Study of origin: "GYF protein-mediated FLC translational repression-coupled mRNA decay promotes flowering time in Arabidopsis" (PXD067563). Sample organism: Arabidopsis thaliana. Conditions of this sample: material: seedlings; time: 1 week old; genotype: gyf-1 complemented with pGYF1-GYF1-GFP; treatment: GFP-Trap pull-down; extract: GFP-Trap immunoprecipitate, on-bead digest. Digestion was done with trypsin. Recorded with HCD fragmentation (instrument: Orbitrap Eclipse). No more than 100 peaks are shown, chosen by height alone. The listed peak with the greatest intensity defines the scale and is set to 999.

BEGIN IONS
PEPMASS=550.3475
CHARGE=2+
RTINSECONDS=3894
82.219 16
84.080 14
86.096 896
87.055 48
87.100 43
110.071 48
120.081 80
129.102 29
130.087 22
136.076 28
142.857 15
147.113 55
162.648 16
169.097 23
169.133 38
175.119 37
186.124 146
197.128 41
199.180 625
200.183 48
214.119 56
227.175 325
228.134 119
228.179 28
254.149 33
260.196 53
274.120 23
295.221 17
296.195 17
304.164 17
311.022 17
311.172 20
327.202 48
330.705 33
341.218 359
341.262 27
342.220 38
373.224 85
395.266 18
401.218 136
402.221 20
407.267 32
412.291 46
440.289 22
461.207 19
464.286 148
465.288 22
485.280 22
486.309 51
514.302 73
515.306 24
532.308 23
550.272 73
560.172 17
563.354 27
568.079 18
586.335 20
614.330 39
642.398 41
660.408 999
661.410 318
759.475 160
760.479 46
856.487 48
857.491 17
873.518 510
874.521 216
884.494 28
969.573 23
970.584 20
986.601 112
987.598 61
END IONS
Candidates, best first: {"ILNVPVGFLK": "99%"}
Molecular formula: C54H90N12O12
Calculated mass: 1098.6801 Da
Explained intensity: 90%
Cleavages seen: 9 of 9
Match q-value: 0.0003
Order not shown by the fragments: none
Annotation:
660.408,y6
86.096,Imm-L/I
199.180,a2
873.518,y8
341.218,b3
227.175,b2
661.410,y6+i
874.521,y8+i
759.475,y7
464.286,y4
186.124,internal NV-28
401.218,internal PVGF
228.134,internal LN
986.601,y9
120.081,Imm-F
514.302,internal PVGFL
987.598,y9+i
214.119,internal NV
147.113,y1
260.196,y2
87.055,Imm-N
200.183,a2+i
856.487,y8-17
327.202,internal LNV
412.291,a4
760.479,y7+i
87.100,Imm-L/I+i
197.128,internal VP
169.133,internal VP-28
342.220,b3+i
254.149,internal PVG
330.705,y6^2
407.267,y3
129.102,y1-18
228.179,b2+i
563.354,y5
515.306,internal PVGFL+i
969.573,y9-17
130.087,y1-17
440.289,b4
465.288,y4+i
311.172,internal NVP
402.221,internal PVGF+i
970.584,y9-17+i
857.491,y8-17+i
296.195,internal VPV
304.164,internal VGF
84.080,Imm-K-17